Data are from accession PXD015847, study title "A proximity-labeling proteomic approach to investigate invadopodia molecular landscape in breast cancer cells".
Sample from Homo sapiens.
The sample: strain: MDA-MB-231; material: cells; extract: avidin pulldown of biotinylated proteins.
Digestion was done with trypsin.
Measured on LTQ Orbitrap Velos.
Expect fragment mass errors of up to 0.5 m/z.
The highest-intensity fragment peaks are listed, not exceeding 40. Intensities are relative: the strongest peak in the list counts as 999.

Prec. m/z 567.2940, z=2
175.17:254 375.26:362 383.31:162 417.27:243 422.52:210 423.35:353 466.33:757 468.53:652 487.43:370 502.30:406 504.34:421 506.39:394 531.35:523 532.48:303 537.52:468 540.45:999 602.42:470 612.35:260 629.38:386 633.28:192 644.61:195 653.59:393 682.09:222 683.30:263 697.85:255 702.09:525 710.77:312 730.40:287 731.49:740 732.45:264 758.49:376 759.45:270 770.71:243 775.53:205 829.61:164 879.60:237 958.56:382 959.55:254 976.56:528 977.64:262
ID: SDSLEK[Carbamidomethyl]IER
Assignment confidence: 80%
Competing matches: SDSLEKIE[Carbamidomethyl]R [10%]
Protein: SH3 and PX domain-containing protein 2A (SH3PXD2A, Q5TCZ1)
Residues: 923-931
Organism: Homo sapiens
Precursor neutral mass: 1132.573 Da
Peaks accounted for (best match): y3+ +IER (417.27) | y4+ +K[Carbamidomethyl] (602.42) | y5+ +E (731.49) | y7++ +SL (466.33) | y1+ or a2+ (175.17) | y5+ isotope (732.45)